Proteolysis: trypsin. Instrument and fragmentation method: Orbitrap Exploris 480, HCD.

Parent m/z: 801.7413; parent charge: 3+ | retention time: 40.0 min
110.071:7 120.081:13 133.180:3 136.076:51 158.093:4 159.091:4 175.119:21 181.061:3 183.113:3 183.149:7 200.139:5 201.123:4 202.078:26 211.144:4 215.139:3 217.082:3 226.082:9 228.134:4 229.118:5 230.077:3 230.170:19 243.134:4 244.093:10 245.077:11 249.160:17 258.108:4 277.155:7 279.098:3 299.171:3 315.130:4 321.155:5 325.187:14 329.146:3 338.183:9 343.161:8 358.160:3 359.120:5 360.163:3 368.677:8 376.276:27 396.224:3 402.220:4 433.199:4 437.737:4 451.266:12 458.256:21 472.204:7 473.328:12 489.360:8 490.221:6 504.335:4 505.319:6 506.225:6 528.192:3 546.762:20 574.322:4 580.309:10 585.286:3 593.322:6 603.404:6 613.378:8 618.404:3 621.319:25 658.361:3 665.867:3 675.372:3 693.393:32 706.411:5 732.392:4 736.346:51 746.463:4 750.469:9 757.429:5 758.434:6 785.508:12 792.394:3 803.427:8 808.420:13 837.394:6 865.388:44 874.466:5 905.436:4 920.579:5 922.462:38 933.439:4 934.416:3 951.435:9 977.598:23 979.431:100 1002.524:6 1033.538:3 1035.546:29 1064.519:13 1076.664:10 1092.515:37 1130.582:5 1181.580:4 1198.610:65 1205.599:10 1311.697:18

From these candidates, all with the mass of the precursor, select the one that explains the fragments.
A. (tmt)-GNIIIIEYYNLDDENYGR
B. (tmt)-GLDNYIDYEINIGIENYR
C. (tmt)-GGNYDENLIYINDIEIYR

C, namely (tmt)-GGNYDENLIYINDIEIYR.

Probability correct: 99%
Peak labels: 979.431 b7, 1198.610 y9, 736.346 b5, 136.076 immonium Y, 865.388 b6, 922.462 y7, 1092.515 b8, 693.393 y5, 1035.546 y8, 621.319 b4, 458.256 b3, 175.119 y1, 230.170 intact tag, 1311.697 y10, 249.160 internal-IY-CO, 1064.519 a8, 808.420 y6, 451.266 y3, 245.077 internal-DE, 244.093 internal-EN, 580.309 y4, 1205.599 b9, 226.082 internal-EN-H2O, 951.435 a7, 338.183 y2, 343.161 internal-IND, 472.204 internal-DENL, 277.155 internal-IY, 593.322 a4, 506.225 internal-YIND, 837.394 a6, 321.155 y2-NH3, 229.118 internal-DI, 359.120 internal-DEN, 200.139 internal-NL-CO, 228.134 internal-NL, 905.436 y7-NH3, 1181.580 y9-NH3, 201.123 internal-DI-CO, 243.134 internal-IE, 158.093 y1-NH3, 230.077 internal-ND, 217.082 internal-DE-CO, 358.160 internal-DIE, 215.139 internal-IE-CO, 279.098 internal-YD